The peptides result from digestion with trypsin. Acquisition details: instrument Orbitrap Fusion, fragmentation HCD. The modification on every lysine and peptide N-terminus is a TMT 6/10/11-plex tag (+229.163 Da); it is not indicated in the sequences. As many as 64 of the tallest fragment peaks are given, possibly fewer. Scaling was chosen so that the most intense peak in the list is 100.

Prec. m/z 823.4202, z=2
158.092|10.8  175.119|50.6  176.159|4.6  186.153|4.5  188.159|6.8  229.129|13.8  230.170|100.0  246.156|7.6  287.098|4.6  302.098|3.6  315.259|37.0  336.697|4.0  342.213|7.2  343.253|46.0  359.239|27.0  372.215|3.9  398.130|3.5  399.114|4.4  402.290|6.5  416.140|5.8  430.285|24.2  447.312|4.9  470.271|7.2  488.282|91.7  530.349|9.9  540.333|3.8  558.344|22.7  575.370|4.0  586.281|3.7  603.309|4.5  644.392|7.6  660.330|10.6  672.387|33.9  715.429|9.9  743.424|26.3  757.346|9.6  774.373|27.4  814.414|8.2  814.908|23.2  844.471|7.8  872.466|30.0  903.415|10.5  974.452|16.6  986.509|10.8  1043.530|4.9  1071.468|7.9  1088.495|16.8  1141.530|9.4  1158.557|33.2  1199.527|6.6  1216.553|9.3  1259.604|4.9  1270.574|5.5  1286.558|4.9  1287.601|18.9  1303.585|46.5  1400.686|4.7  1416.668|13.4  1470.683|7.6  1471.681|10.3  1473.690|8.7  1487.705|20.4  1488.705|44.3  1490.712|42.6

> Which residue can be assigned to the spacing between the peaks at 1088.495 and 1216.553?
The interval measures 128.058 and matches glutamine (Q), residue mass 128.059.

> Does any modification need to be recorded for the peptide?
No modification to report.

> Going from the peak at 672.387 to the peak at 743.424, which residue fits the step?
Gap of 71.037 observed, consistent with residue mass 71.037 for alanine (A).

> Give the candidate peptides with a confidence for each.
LSQNAENGDELAR - secure, 99%

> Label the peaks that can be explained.
158.09 = y1-NH3, 175.12 = y1, 229.13 = y2-NH3, 230.17 = tag ion, 246.16 = y2, 287.10 = int(NGD), 302.10 = int(GDE), 315.26 = a1, 342.21 = y3-NH3, 343.25 = b1, 359.24 = y3, 402.29 = a2, 416.14 = int(ENGD), 430.29 = b2, 470.27 = y4-H2O, 488.28 = y4, 530.35 = a3, 540.33 = b3-H2O, 558.34 = b3, 586.28 = y5-NH3, 603.31 = y5, 644.39 = a4, 660.33 = y6, 672.39 = b4, 715.43 = a5, 743.42 = b5, 757.35 = y7-NH3, 774.37 = y7, 814.41 = precursor-H2O 2+, 814.91 = precursor-NH3 2+, 844.47 = a6, 872.47 = b6, 903.42 = y8, 974.45 = y9, 986.51 = b7, 1043.53 = b8, 1071.47 = y10-NH3, 1088.50 = y10, 1141.53 = b9-NH3, 1158.56 = b9, 1199.53 = y11-NH3, 1216.55 = y11, 1259.60 = a10, 1270.57 = b10-NH3, 1286.56 = y12-NH3, 1287.60 = b10, 1303.59 = y12, 1400.69 = b11

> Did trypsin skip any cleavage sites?
No, none.

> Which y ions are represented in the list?
y1, y2, y3, y4, y5, y6, y7, y8, y9, y10, y11 and y12.

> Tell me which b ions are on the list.
b1, b2, b3, b4, b5, b6, b7, b8, b9, b10 and b11.

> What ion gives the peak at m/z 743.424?
At m/z 743.424 the ion is b5, which denotes the first 5 residues (LSQNA), charge 1+.